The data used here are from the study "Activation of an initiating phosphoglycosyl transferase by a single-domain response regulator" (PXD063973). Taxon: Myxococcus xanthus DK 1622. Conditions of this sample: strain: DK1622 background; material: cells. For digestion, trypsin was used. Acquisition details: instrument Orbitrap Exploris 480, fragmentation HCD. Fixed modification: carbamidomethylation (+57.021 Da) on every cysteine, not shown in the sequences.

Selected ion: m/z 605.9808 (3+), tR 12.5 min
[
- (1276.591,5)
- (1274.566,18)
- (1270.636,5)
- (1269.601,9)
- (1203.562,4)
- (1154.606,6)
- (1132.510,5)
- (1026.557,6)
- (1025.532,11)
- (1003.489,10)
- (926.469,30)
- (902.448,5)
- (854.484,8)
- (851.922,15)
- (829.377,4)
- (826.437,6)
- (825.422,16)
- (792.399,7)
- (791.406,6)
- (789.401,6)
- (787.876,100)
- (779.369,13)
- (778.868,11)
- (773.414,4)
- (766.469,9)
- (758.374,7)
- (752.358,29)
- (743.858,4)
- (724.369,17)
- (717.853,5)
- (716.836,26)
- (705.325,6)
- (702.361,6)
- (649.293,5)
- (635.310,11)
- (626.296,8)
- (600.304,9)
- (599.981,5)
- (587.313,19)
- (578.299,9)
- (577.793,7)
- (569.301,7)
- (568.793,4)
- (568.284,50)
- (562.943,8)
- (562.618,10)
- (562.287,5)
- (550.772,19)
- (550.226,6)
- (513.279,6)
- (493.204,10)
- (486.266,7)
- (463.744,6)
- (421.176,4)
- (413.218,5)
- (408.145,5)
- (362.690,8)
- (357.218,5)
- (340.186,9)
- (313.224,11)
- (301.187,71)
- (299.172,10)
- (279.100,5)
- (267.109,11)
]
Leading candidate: IKAAYDEVTTHTGQPGK 0.99
PTMs: none | Formula: C79H126N22O27 | Mass error: +2.4 ppm | Share of listed intensity explained: 68% | Bond coverage: 13 of 16 | Taxon: Myxococcus xanthus | Residues whose order the peaks leave open: G13-Q14, P15-K17
Peak identities:
[
- (1276.591,5) ?
- (1274.566,18) ?
- (1270.636,5) ?
- (1269.601,9) y12
- (1203.562,4) ?
- (1154.606,6) ?
- (1132.510,5) ?
- (1026.557,6) ?
- (1025.532,11) y10
- (1003.489,10) ?
- (926.469,30) y9
- (902.448,5) ?
- (854.484,8) ?
- (851.922,15) y16++
- (829.377,4) ?
- (826.437,6) ?
- (825.422,16) y8
- (792.399,7) ?
- (791.406,6) ?
- (789.401,6) ?
- (787.876,100) y15++
- (779.369,13) y15-NH3++
- (778.868,11) y15-H2O++
- (773.414,4) ?
- (766.469,9) ?
- (758.374,7) b14++
- (752.358,29) y14++
- (743.858,4) ?
- (724.369,17) y7
- (717.853,5) ?
- (716.836,26) y13++
- (705.325,6) ?
- (702.361,6) ?
- (649.293,5) ?
- (635.310,11) y12++
- (626.296,8) y12-H2O++
- (600.304,9) precursor-NH3+++
- (599.981,5) precursor-H2O+++
- (587.313,19) y6
- (578.299,9) y11++ isotope
- (577.793,7) y11++
- (569.301,7) y6-H2O
- (568.793,4) y11-H2O++
- (568.284,50) y16+++
- (562.943,8) ?
- (562.618,10) ?
- (562.287,5) ?
- (550.772,19) ?
- (550.226,6) ?
- (513.279,6) y10++
- (493.204,10) ?
- (486.266,7) y5
- (463.744,6) y9++
- (421.176,4) ?
- (413.218,5) y8++
- (408.145,5) ?
- (362.690,8) y7++
- (357.218,5) ?
- (340.186,9) ?
- (313.224,11) b3
- (301.187,71) y3
- (299.172,10) ?
- (279.100,5) ?
- (267.109,11) ?
]